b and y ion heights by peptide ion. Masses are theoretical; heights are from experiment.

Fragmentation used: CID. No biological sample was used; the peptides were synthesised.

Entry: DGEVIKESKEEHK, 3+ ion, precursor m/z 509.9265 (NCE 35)
[147.113,3] y1
[173.056,13] b2
[284.172,28] y2
[302.098,33] b3
[335.680,3] y5^2
[379.196,54] y6^2
[386.198,3] b7^2
[401.167,19] b4
[413.214,13] y3
[429.714,4] b8^2
[443.717,13] y7^2
[493.761,12] b9^2
[514.251,3] b5
[542.257,18] y4
[558.283,9] b10^2
[564.306,63] y9^2
[613.841,61] y10^2
[622.804,18] b11^2
[642.346,13] b6
[670.352,12] y5
[678.362,27] y11^2
[691.333,100] b12^2
[706.873,9] y12^2
[757.384,3] y6
[771.388,49] b7
[858.420,3] b8
[886.427,1] y7
[986.515,3] b9

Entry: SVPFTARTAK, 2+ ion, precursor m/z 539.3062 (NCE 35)
[446.256,100] y8^2
[647.383,2] y6
[794.452,1] y7
[891.505,7] y8

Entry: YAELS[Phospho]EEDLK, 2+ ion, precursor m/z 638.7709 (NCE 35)
[235.108,94] b2
[260.197,78] y2
[317.158,4] y5^2
[364.150,89] b3
[375.224,28] y3
[400.657,7] y6^2
[457.199,8] y7^2
[477.234,54] b4
[504.266,28] y4
[521.721,35] y8^2
[557.239,9] y9^2
[633.309,13] y5
[644.233,4] b5
[773.275,7] b6
[800.307,100] y6
[902.318,10] b7
[913.391,78] y7
[1017.345,74] b8
[1042.434,5] y8
[1113.471,17] y9
[1130.429,17] b9

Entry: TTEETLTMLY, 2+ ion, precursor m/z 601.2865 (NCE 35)
[182.081,26] y1
[203.103,1] b2
[295.165,30] y2
[426.206,23] y3
[461.188,29] b4
[527.253,100] y4
[562.235,16] b5
[640.337,13] y5
[675.320,93] b6
[741.385,9] y6
[776.367,33] b7
[907.408,49] b8
[1020.492,90] b9

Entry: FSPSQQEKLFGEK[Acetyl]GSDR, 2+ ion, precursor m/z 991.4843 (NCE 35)
[434.199,4] y4
[547.251,1] b5
[604.305,12] y5
[675.310,5] b6
[689.836,1] b12^2
[718.362,2] y12^2
[733.348,4] y6
[774.888,1] b13^2
[782.392,2] y13^2
[790.369,27] y7
[803.399,6] b14^2
[804.352,4] b7
[874.434,100] y15^2
[917.950,5] y16^2
[932.447,3] b8
[937.437,28] y8
[1045.531,8] b9
[1050.521,24] y9
[1178.616,16] y10
[1192.600,9] b10
[1307.659,10] y11
[1378.664,4] b12
[1435.718,5] y12
[1548.769,2] b13
[1807.850,5] b16

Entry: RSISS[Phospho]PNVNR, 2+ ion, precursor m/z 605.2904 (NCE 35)
[175.119,2] y1
[244.140,5] b2
[289.162,9] y2
[357.224,7] b3
[383.666,2] y6^2
[388.230,5] y3
[411.679,1] b7^2
[427.182,1] y7^2
[444.257,6] b4
[461.213,2] b8^2
[483.724,3] y8^2
[502.273,3] y4
[518.235,4] b9^2
[527.240,4] y9^2
[599.326,100] y5
[766.324,4] y6
[822.351,4] b7
[853.356,4] y7
[921.419,11] b8
[966.440,3] y8
[1035.462,8] b9
[1053.472,4] y9

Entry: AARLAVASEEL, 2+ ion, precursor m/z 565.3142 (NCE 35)
[261.145,8] y2
[299.183,3] b3
[390.187,6] y3
[412.267,2] b4
[435.246,10] b9^2
[477.219,21] y4
[483.304,20] b5
[494.277,2] y9^2
[499.767,100] b10^2
[529.796,1] y10^2
[548.256,39] y5
[582.372,46] b6
[647.325,13] y6
[653.409,41] b7
[718.362,2] y7
[740.441,20] b8
[831.446,3] y8
[869.484,34] b9
[998.527,16] b10

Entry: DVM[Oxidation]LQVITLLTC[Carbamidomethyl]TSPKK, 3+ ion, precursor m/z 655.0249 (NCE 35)
[215.103,2] b2
[362.138,4] b3
[475.222,2] b4
[524.297,3] y9^2
[560.340,1] y5
[574.821,6] y10^2
[603.281,3] b5
[631.363,11] y11^2
[680.897,10] y12^2
[702.349,6] b6
[720.371,2] y6
[744.926,21] y13^2
[801.468,44] y14^2
[815.433,5] b7
[821.419,2] y7
[874.986,100] y15^2
[908.981,1] b16^2
[916.481,2] b8
[924.520,5] y16^2
[934.503,2] y8
[1148.634,1] y10

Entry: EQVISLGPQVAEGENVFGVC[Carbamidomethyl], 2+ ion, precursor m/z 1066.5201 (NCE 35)
[335.138,8] y3
[357.177,13] b3
[470.261,37] b4
[482.207,37] y4
[557.293,9] b5
[581.275,5] y5
[670.377,41] b6
[695.318,17] y6
[727.398,15] b7
[824.451,5] b8
[881.382,29] y8
[952.510,9] b9
[1010.425,44] y9
[1051.578,48] b10
[1081.462,34] y10
[1122.615,29] b11
[1180.530,13] y11
[1251.658,38] b12
[1308.679,4] b13
[1405.642,26] y13
[1437.722,22] b14
[1462.663,100] y14
[1551.765,5] b15
[1575.747,13] y15
[1650.833,34] b16
[1662.779,68] y16
[1775.863,7] y17
[1797.902,25] b17
[1854.923,6] b18
[1953.992,10] b19

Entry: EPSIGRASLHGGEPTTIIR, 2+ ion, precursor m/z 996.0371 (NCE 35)
[700.435,30] y6
[839.473,5] y16^2
[882.989,16] y17^2
[931.516,100] y18^2
[943.521,7] y9
[1080.580,7] y10
[1162.596,7] b12
[1280.696,5] y12
[1291.639,11] b13
[1351.733,7] y13
[1816.955,2] b18

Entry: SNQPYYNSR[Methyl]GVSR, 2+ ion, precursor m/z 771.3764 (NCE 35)
[262.151,4] y2
[330.141,9] b3
[338.198,3] y6^2
[361.219,3] y3
[395.220,5] y7^2
[418.241,20] y4
[427.194,8] b4
[476.752,4] y8^2
[558.283,3] y9^2
[588.358,4] y5
[590.257,3] b5
[591.270,3] b10^2
[606.810,33] y10^2
[670.839,10] y11^2
[675.390,5] y6
[684.321,5] b12^2
[753.320,100] b6
[789.433,3] y7
[952.496,4] y8
[954.395,1] b8
[1115.559,1] y9
[1124.512,9] b9
[1181.533,17] b10
[1212.612,8] y10
[1280.602,10] b11
[1340.671,2] y11
[1367.634,17] b12

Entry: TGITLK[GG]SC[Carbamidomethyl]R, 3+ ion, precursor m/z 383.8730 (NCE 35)
[159.076,16] b2
[175.119,5] y1
[211.594,2] y3^2
[272.160,16] b3
[332.663,59] y4^2
[335.150,12] y2
[364.719,74] b6^2
[373.208,10] b4
[389.205,5] y5^2
[408.235,3] b7^2
[422.182,100] y3
[439.729,83] y6^2
[486.292,12] b5
[488.250,8] b8^2
[496.271,66] y7^2
[524.782,47] y8^2
[664.320,10] y4
[777.404,1] y5

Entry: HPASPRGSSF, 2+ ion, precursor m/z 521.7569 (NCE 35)
[235.119,29] b2
[306.156,1] b3
[439.217,4] b9^2
[453.227,100] y9^2
[650.326,4] y6
[737.358,17] y7
[808.395,39] y8
[905.448,19] y9

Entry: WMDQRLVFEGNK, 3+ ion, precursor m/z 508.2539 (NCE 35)
[159.592,4] y3^2
[297.648,6] y5^2
[318.177,16] y3
[347.182,1] y6^2
[359.160,2] b5^2
[415.703,37] b6^2
[433.154,14] b3
[447.220,6] y4
[465.237,17] b7^2
[481.775,4] y8^2
[538.771,2] b8^2
[545.804,100] y9^2
[594.288,49] y5
[603.317,84] y10^2
[668.838,85] y11^2
[688.824,5] b11^2
[693.357,7] y6
[806.441,1] y7
[830.398,2] b6
[929.466,2] b7